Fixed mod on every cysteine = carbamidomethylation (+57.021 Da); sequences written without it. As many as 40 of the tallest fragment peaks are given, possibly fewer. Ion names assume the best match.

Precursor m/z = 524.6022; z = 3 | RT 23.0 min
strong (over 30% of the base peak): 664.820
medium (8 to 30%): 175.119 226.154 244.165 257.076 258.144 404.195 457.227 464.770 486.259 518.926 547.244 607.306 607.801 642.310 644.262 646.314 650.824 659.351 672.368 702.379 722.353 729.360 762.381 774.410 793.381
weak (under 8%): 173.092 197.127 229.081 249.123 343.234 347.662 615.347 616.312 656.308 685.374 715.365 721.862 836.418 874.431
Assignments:
244.17  y2+ +PK
659.35  y6+
464.77  y8++ +IR
486.26  y12+++
644.26  b5+
457.23  b7++ +IR
607.80  b10++ +PFG
664.82  b11++ +N
226.15  y2-H2O+
656.31  b11-NH3++
518.93  precursor-NH3+++
Call: DRENEIRPFGNPK, 0.90
Modified residues: none
Elemental formula: C67H106N22O22
Precursor mass error: -0.3 ppm
Cleavages seen: 5 of 12
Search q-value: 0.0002
Precursor neutral mass: 1570.785 Da
Residues the ladder does not order: R2-E5, I6-R7, P8-G10, P12-K13

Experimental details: Species of origin: Nicotiana benthamiana. Protease used: trypsin. Run on Q Exactive, fragmented with HCD.